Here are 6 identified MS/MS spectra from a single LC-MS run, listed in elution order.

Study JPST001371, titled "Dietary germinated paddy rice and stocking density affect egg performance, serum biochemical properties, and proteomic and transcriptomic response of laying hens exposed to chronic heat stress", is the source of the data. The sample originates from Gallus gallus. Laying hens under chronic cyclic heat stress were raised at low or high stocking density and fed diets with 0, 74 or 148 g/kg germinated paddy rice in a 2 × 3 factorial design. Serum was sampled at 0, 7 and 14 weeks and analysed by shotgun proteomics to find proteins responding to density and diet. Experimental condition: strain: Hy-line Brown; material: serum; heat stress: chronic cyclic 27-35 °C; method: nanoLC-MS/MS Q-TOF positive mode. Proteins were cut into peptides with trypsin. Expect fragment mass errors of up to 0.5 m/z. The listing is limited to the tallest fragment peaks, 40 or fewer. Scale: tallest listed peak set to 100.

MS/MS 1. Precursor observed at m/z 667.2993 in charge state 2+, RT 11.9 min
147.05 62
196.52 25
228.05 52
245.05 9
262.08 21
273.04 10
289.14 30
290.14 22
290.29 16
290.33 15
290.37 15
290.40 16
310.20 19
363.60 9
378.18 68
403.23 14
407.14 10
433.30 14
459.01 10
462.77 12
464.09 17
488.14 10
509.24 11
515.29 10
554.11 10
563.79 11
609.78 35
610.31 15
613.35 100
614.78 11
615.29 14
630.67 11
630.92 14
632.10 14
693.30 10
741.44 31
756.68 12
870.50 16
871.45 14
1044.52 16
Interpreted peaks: 403.23 [y3]; 613.35 [y5]; 741.44 [y6]; 870.50 [y7]; 1044.52 [y8]; 609.78 [y9 2+]; 464.09 [b3]; 262.08 [a2]; 693.30 [a5]
Candidate: DC[+71.0371]C[+71.0371]EKPIVER - probable, 90%

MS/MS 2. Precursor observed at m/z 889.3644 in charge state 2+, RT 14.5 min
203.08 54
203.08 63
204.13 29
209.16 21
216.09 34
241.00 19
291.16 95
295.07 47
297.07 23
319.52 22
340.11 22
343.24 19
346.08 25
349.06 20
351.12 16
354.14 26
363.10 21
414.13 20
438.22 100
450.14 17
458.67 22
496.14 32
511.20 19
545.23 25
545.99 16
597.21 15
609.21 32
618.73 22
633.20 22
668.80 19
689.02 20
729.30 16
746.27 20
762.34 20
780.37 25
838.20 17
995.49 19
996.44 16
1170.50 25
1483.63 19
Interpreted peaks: 204.13 [y2]; 291.16 [y3]; 438.22 [y4]; 780.37 [y7]; 995.49 [y9]; 1483.63 [y13]; 295.07 [b2]; 496.14 [b4]; 609.21 [b5]; 762.34 [y7-H2O]; 354.14 [a3]
Candidate: M[+15.9949]M[+15.9949]SNLC[+71.0371]SQQDVFSGK - probable, 90%

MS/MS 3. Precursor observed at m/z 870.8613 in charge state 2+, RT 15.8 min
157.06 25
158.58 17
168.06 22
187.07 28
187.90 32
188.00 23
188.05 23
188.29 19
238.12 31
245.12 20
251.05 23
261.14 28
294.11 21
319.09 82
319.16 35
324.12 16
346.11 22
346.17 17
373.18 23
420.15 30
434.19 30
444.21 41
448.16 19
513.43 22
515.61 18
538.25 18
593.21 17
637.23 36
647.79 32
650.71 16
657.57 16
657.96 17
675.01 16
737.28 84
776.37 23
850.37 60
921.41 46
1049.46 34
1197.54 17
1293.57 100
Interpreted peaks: 319.16 [y3]; 434.19 [y4]; 737.28 [y7]; 850.37 [y8]; 921.41 [y9]; 1049.46 [y10]; 1293.57 [y12]; 647.79 [y12 2+]; 448.16 [b4]; 157.06 [y1-H2O]; 420.15 [a4]
Candidate: C[+71.0371]SGEPFQAITSDDSGR - probable, 90%

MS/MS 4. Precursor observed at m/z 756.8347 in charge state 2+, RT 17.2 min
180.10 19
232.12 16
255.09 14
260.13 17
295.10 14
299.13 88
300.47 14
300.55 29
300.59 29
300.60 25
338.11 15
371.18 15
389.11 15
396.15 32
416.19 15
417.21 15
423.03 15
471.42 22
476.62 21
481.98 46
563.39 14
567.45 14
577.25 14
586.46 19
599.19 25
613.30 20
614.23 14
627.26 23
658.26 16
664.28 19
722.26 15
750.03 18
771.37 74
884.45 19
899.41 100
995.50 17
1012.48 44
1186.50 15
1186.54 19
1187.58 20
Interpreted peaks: 338.11 [y2]; 613.30 [y4]; 771.37 [y6]; 899.41 [y7]; 1012.48 [y8]; 1186.54 [y9]; 614.23 [b4]; 995.50 [y8-NH3]; 299.13 [a2]
Candidate: YYC[+71.0371]LQGTQFYR - probable, 90%

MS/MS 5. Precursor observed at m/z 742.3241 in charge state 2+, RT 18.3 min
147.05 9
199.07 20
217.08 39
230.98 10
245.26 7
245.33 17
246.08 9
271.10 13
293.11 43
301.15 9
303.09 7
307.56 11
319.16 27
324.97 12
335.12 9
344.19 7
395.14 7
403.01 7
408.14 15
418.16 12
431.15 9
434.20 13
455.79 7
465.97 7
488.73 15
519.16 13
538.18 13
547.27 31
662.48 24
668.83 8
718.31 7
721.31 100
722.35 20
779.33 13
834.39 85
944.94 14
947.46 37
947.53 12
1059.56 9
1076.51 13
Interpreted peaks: 319.16 [y3]; 434.20 [y4]; 547.27 [y5]; 721.31 [y6]; 834.39 [y7]; 418.16 [y7 2+]; 947.46 [y8]; 1076.51 [y9]; 408.14 [b3]; 301.15 [y3-H2O]; 1059.56 [y9-NH3]; 519.16 [b4-H2O]; 217.08 [a2]; 722.35 [y6 isotope]
Candidate: DEYELLC[+71.0371]LDGSR - probable, 90%

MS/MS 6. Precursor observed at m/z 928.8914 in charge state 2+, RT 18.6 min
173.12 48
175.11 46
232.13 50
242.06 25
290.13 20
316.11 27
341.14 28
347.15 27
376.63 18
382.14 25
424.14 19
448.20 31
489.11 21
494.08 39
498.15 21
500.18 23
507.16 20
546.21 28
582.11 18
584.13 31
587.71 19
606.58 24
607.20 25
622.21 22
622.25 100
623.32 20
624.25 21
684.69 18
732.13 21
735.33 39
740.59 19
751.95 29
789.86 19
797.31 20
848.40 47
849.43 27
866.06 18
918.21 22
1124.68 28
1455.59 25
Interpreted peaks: 175.11 [y1]; 232.13 [y2]; 347.15 [y3]; 448.20 [y4]; 622.25 [y5]; 735.33 [y6]; 848.40 [y7]; 489.11 [y8 2+]; 1124.68 [y9]; 623.32 [y5 isotope]; 849.43 [y7 isotope]
Candidate: NLQM[+15.9949]DDFELLC[+71.0371]TDGR - probable, 90%